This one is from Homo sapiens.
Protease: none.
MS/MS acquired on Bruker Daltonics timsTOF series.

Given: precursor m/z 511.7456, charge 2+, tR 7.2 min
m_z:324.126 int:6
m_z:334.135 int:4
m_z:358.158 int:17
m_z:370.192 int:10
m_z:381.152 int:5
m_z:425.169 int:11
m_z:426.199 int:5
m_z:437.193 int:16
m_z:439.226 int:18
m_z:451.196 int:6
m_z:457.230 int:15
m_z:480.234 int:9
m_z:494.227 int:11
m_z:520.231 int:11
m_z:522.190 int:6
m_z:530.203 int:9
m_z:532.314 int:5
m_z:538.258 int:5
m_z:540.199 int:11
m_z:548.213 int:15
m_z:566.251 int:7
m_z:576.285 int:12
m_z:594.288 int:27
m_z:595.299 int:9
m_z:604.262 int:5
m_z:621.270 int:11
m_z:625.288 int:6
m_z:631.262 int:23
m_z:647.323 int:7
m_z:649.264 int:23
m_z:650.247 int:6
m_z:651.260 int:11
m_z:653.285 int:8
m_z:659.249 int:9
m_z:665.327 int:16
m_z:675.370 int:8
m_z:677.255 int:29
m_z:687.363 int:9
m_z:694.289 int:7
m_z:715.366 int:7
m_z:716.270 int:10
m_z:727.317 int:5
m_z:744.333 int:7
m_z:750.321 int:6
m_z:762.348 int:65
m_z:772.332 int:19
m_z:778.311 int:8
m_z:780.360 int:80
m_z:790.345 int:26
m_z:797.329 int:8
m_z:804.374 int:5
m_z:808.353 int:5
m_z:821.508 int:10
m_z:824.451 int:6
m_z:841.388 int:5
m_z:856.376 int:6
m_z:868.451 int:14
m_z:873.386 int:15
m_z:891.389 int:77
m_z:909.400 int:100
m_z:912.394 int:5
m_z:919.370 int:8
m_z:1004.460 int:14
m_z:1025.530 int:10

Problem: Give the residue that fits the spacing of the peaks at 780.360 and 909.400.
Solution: Here the gap is 129.040, a match for glutamate (E) with its residue mass of 129.043.

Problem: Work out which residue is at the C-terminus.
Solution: Residue: leucine or isoleucine (L/I).

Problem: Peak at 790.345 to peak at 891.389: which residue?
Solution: A gap of 101.044 fits threonine (T), residue mass 101.048.

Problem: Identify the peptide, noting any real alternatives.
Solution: LEDAHSHTL, 99%

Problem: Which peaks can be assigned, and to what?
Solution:
457.230,y4
594.288,y5
665.327,y6
780.360,y7
909.400,y8
358.158,b3
566.251,b5
653.285,b6
790.345,b7
891.389,b8
439.226,y4-H2O
576.285,y5-H2O
647.323,y6-H2O
762.348,y7-H2O
772.332,b7-H2O
873.386,b8-H2O
437.193,b8-H2O++
538.258,a5
625.288,a6
324.126,int. DAH
595.299,y5 isotope

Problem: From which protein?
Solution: Sialoadhesin (SIGLEC1, Q9BZZ2), residues 367 to 375.

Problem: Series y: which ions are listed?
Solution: y4, y5, y6, y7 and y8.

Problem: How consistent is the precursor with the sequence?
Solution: theoretical_mz=511.7487; error=-6.1 ppm.